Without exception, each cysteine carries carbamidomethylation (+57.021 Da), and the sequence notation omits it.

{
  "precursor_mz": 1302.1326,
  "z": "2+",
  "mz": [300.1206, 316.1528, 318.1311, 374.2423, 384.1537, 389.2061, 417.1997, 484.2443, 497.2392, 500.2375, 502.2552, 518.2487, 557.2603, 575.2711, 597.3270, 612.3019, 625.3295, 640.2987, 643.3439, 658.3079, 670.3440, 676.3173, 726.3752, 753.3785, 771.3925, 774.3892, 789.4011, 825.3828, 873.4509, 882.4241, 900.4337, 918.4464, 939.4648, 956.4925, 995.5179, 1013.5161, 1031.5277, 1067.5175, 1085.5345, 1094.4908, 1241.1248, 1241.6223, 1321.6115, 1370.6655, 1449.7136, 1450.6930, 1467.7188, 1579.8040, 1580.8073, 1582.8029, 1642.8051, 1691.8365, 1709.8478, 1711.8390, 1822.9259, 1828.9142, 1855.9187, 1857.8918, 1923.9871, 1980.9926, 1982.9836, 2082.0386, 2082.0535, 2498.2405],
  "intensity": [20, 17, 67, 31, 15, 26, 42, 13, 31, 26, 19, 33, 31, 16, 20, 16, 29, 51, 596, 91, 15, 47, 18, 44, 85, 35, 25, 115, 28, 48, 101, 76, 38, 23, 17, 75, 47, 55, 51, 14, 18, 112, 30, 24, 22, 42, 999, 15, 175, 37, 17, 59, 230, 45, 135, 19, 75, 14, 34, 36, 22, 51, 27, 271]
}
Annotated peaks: none
What it could be: unassigned
Measured neutral mass: 2602.251 Da

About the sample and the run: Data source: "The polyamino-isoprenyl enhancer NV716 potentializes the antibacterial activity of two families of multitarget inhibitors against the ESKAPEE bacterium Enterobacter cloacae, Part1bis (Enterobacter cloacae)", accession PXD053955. Species: Enterobacter cloacae. Recorded for this sample: strain: ATCC 23355; material: cell lysate; extract: streptavidin enrichment of click-labelled proteins. The protease here was trypsin. The mass spectrometer was Q Exactive Plus. The software merged each recognised isotope cluster into one peak at charge 1.